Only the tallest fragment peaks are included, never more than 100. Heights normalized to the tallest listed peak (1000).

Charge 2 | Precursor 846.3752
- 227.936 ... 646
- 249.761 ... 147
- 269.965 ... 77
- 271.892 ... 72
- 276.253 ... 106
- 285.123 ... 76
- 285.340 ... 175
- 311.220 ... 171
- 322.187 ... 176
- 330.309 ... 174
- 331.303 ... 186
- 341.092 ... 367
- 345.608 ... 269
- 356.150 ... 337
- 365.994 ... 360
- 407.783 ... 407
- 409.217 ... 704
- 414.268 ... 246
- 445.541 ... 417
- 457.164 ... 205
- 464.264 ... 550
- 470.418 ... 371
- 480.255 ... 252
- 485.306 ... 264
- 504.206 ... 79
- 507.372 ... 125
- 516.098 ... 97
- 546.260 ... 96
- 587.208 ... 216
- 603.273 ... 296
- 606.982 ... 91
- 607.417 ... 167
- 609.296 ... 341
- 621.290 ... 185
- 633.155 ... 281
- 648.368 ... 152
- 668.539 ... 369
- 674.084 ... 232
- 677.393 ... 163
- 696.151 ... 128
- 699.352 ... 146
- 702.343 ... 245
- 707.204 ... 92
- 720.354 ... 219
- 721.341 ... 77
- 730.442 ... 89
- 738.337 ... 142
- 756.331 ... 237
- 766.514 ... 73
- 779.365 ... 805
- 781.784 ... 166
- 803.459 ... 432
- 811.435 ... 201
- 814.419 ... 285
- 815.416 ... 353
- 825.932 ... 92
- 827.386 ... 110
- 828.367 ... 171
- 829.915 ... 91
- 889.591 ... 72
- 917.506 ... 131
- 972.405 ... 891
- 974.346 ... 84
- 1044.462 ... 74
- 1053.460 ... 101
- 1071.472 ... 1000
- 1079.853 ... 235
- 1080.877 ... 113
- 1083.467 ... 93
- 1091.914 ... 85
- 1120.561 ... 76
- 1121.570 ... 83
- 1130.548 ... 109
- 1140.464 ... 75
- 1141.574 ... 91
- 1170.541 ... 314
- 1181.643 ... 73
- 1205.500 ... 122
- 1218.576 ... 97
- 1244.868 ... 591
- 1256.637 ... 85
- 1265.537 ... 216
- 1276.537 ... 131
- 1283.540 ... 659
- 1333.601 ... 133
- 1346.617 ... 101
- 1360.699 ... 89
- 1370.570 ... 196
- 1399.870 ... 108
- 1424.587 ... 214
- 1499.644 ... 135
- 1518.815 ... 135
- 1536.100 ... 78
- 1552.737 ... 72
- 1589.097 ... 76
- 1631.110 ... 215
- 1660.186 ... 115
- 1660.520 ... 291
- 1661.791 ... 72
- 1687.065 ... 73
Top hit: GSVDYVVESM(ox)EASFR (good, 90%)
Monoisotopic mass: 1690.7509 Da; Error: -8.9 ppm; Share of listed intensity explained: 33%; Protein's organism: Bombyx mori; Neutral mass: 1690.736 Da; Order not shown by the fragments: G1-D4, E8-S9, F14-R15
Peak identities: 322.187: y2 | 409.217: y3 | 480.255: y4 | 504.206: b5-18 | 603.273: b6-18 | 609.296: y5 | 621.290: b6 | 702.343: b7-18 | 720.354: b7 | 756.331: y6 | 779.365: y7-64 | 972.405: y8 | 1053.460: y9-18 | 1071.472: y9 | 1083.467: b10 | 1170.541: y10 | 1265.537: b12-18 | 1283.540: b12 | 1333.601: y11 | 1370.570: b13

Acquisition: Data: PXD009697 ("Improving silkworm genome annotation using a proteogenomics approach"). The sample is from Bombyx mori. The peptides result from digestion with trypsin. The mass spectrometer was LTQ Orbitrap.